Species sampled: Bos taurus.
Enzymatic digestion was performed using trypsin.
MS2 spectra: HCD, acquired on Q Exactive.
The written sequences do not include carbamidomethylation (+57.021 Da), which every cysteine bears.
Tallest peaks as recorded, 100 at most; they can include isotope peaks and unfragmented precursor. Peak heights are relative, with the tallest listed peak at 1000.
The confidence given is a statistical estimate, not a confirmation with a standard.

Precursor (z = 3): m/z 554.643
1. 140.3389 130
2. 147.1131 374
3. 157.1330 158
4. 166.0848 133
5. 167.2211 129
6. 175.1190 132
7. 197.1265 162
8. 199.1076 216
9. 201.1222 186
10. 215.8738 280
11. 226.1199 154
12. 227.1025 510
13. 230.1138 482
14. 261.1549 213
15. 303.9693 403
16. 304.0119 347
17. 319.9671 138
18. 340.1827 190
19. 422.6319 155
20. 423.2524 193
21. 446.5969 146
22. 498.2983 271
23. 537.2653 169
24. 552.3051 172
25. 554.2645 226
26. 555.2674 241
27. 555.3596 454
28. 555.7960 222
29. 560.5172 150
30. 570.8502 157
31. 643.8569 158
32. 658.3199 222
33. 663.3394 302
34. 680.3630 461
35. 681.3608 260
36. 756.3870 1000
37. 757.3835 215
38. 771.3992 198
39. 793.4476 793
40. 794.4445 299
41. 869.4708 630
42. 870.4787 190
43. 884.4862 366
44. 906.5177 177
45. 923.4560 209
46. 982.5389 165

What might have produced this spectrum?
KGIQAEEILQEYLK (confidence 0.99)

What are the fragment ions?
147.11 = y(1), 423.25 = y(3), 498.30 = b(5), 552.31 = y(4), 663.34 = y(5)-NH3, 680.36 = y(5), 681.36 = y(5) 13C, 756.39 = b(7), 757.38 = b(7) 13C, 793.45 = y(6), 794.44 = y(6) 13C, 869.47 = b(8), 870.48 = b(8) 13C, 906.52 = y(7), 982.54 = b(9)

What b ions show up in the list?
b5, b7, b8 and b9.

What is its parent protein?
Kynurenine aminotransferase 3 (A0AAF6YGX9), residues 451 to 464 (other genes whose proteins hold it: 1).